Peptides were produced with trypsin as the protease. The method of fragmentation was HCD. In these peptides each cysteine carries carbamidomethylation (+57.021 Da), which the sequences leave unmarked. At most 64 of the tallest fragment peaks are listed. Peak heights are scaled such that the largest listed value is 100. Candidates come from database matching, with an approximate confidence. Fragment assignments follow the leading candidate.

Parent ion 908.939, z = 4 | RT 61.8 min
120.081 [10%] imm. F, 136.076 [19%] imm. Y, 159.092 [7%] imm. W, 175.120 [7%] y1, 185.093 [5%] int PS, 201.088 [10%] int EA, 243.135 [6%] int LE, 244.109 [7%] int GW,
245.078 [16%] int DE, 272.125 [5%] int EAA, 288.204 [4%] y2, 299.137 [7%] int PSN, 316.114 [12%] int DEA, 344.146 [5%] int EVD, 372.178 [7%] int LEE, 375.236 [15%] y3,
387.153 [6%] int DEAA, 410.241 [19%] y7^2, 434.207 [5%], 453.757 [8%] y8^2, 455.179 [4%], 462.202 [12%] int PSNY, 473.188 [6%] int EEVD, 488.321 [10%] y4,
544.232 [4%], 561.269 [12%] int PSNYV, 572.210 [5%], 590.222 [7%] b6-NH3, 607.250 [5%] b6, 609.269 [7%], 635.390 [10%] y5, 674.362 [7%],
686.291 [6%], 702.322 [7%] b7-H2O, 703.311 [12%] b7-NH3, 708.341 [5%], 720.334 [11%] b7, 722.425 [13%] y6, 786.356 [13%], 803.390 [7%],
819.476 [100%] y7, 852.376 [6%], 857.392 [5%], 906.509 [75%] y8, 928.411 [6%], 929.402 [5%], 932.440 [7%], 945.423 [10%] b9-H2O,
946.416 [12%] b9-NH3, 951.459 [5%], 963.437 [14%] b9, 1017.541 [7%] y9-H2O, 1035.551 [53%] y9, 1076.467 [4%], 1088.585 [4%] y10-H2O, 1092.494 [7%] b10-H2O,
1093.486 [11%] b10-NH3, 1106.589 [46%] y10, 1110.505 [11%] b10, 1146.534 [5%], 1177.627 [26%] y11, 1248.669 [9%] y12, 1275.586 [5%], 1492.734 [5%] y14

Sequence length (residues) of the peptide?
33 residues in total.

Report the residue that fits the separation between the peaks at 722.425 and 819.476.
That is a gap of 97.051, so it matches proline (P) (residue mass 97.053).

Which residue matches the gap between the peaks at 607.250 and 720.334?
The two peaks differ by 113.084; this matches leucine or isoleucine (L/I), residue mass 113.084.

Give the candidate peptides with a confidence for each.
GSYNGQIGWFPSNYVLEEVDEAAAESPSFLSLR
Est. probability: 0.99
Also possible: none